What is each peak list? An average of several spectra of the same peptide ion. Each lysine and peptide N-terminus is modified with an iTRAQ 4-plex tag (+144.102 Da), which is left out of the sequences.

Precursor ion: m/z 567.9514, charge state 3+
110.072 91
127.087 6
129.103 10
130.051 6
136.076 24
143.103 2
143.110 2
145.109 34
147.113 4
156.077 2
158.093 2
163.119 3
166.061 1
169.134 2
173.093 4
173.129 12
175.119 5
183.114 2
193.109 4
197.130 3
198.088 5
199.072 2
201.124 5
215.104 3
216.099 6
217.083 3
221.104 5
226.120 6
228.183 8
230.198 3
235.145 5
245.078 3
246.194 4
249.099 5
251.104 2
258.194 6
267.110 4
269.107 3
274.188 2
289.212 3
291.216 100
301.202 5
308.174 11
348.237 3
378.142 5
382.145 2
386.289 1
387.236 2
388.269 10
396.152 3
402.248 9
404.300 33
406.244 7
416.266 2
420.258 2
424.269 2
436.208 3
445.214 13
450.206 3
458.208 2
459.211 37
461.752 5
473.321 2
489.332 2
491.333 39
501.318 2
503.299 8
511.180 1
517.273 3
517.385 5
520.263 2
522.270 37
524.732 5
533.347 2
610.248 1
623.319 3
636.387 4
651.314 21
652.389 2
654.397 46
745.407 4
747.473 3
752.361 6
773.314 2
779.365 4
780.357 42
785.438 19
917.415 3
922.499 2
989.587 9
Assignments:
- 291.216: y1
- 404.300: y2
- 491.333: y3
- 654.397: y4
- 785.438: y5
- 922.499: y6
- 461.752: y6++
- 308.174: b1
- 522.270: b3
- 651.314: b4
- 780.357: b5
- 917.415: b6
- 459.211: b6++
- 524.732: b7++
- 274.188: y1-NH3
- 386.289: y2-H2O
- 473.321: y3-H2O
- 636.387: y4-H2O
- 517.273: y7-H2O++
- 450.206: b6-H2O++
- 623.319: a4
- 752.361: a5
- 173.129: internal SL-CO
- 183.114: internal SL-H2O
- 201.124: internal SL
- 215.104: internal VD
- 217.083: internal DE-CO
- 245.078: internal DE
- 249.099: internal EH-H2O
- 251.104: internal YS
- 267.110: internal EH
- 269.107: internal HM
- 378.142: internal EEH-H2O
- 382.145: internal MYS
- 396.152: internal EEH
- 511.180: internal DEEH
- 110.072: immonium H
- 136.076: immonium Y
- 145.109: whole tag
Call: YVDEEHMYSLK
Est. probability: 99%
Alternative assignments: -
Modifications: only the fixed ones
Chemical formula: C71[13C]6H116N16[15N]2O23S
Cleavages seen: 9 of 10
Residues the ladder does not order: V2-D3

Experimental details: The sample is from Plasmodium falciparum. The data were collected using HCD fragmentation.